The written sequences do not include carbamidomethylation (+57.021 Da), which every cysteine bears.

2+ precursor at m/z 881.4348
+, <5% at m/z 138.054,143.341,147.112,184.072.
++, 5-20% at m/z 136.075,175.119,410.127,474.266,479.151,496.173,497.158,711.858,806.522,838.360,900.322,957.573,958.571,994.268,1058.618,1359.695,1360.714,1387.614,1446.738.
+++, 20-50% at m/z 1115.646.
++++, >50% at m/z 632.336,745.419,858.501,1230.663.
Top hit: GSGNSEN(deam)GTVLLGTGLER, 99%
Mods: deamidation on N7
Calculated monoisotopic mass: 1760.8541 Da
Matched intensity: 76%
Cleavages seen: 11 of 17
Source protein: DUF6298 domain-containing protein (Fjoh_4090, A5FCG5)
Position in protein: 149-166
Fragment annotation: 175.119 y1 | 184.072 b3-18 | 474.266 y4 | 632.336 y6 | 745.419 y7 | 858.501 y8 | 957.573 y9 | 1058.618 y10 | 1115.646 y11 | 1230.663 y12 | 1359.695 y13 | 1446.738 y14

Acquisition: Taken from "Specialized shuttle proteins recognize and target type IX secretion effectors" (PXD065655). The sample analysed here came from Flavobacterium johnsoniae. The sample: strain: CJ1827 (streptomycin-resistant derivative of ATCC 17061); material: cell lysate; medium: Casitone Yeast Extract (CYE); extract: anti-GFP co-immunoprecipitation after DSSO cross-linking. Digestion: trypsin. Instrument: Q Exactive Plus. Peaks come from MaxQuant's processed lists, in which most multiply charged fragments are given as 1+.